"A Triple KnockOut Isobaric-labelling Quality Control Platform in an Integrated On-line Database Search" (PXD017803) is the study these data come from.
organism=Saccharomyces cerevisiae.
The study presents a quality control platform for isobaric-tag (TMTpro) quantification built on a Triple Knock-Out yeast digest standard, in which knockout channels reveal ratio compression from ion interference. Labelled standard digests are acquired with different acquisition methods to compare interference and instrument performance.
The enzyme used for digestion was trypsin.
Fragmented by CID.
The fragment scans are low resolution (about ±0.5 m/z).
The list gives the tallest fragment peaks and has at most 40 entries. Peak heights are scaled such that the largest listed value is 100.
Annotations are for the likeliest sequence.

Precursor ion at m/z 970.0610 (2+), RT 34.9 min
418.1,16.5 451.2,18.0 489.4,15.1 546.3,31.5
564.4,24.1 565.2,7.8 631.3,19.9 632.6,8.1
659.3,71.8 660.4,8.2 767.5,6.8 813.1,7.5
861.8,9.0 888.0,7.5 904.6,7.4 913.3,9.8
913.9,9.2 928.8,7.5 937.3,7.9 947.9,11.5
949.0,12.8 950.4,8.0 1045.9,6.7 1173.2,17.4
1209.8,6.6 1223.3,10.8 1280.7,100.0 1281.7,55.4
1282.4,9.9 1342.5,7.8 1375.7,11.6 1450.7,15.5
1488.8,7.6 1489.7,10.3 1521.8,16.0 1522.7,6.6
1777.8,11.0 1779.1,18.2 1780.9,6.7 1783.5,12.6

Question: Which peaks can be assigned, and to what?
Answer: 451.2 (y1), 564.4 (y2), 1280.7 (y8), 1450.7 (y10), 1521.8 (y11), 418.1 (b1), 489.4 (b2), 546.3 (b3), 659.3 (b4), 1375.7 (b10), 1488.8 (b11), 904.6 (y5-H2O), 631.3 (a4), 565.2 (y2 isotope), 660.4 (b4 isotope), 1281.7 (y8 isotope), 1522.7 (y11 isotope)

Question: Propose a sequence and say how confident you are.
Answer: [+304.2054]-LAGIPNFNEDIK[+304.2054]
Match probability: 0.99

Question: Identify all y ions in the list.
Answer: y1, y2, y8, y10 and y11.

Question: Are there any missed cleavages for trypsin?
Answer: It has none.

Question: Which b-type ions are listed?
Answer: b1, b2, b3, b4, b10 and b11.

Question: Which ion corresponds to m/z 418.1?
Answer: Peak at m/z 418.1, assigned b1: the first residue (L), charge 1+.